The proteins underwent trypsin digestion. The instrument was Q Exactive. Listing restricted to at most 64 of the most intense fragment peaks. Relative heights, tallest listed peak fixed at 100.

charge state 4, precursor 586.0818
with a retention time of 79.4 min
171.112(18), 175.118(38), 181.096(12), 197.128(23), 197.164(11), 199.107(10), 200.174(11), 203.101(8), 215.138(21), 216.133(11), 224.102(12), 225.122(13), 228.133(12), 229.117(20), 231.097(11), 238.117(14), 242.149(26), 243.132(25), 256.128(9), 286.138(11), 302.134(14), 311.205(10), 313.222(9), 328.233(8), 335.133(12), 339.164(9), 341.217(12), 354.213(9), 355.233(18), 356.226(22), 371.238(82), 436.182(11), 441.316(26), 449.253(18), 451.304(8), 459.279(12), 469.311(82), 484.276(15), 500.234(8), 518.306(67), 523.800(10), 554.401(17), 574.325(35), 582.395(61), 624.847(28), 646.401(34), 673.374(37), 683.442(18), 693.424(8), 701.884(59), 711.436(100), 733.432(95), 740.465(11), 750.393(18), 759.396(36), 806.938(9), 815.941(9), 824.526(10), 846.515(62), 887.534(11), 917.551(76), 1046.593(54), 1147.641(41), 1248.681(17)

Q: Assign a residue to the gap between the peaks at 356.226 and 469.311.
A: The peaks are 113.085 apart, matching leucine or isoleucine (L/I) with residue mass 113.084.

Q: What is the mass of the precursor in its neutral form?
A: The m/z less the proton mass (1.00728), all multiplied by 4, is 2340.298 Da.

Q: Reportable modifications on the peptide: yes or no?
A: Negative.

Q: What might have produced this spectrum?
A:
1. KVGALLELDGPTTEALSKFPVR, probability 99%

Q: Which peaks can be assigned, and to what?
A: 171.112 int. PT-CO | 175.118 y1 | 181.096 int. PT-H2O | 197.128 int. PV | 199.107 int. PT | 200.174 a2 | 203.101 int. TT | 215.138 int. LE-CO | 216.133 int. SK | 225.122 int. LE-H2O | 228.133 int. VGA | 229.117 int. LD | 231.097 int. TE | 238.117 int. GPT-H2O | 242.149 int. GAL | 243.132 int. LE | 256.128 int. GPT | 286.138 int. LDG | 302.134 int. TEA | 328.233 a4 | 341.217 int. VGAL | 354.213 y3-NH3 | 355.233 int. GALL | 356.226 b4 | 371.238 y3 | 441.316 a5 | 449.253 y12+++ | 451.304 b5-H2O | 459.279 y8++ | 469.311 b5 | 500.234 int. PTTEA | 518.306 y4 | 523.800 y9++ | 554.401 a6 | 574.325 y10++ | 582.395 b6 | 624.847 y11++ | 646.401 y5 | 673.374 y12++ | 683.442 a7 | 693.424 b7-H2O | 701.884 y13++ | 711.436 b7 | 733.432 y6 | 750.393 y14-H2O++ | 759.396 y14++ | 806.938 y15-H2O++ | 815.941 y15++ | 824.526 b8 | 846.515 y7 | 917.551 y8 | 1046.593 y9 | 1147.641 y10 | 1248.681 y11

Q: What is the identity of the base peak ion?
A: The peak at m/z 711.436 comes from b7, that is, the first 7 residues (KVGALLE), charge 1+.

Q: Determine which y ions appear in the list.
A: y1, y3, y4, y5, y6, y7, y8, y9, y10, y11, y12, y13, y14 and y15.

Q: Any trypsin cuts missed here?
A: Number missed: 2, directly after K1 and K18.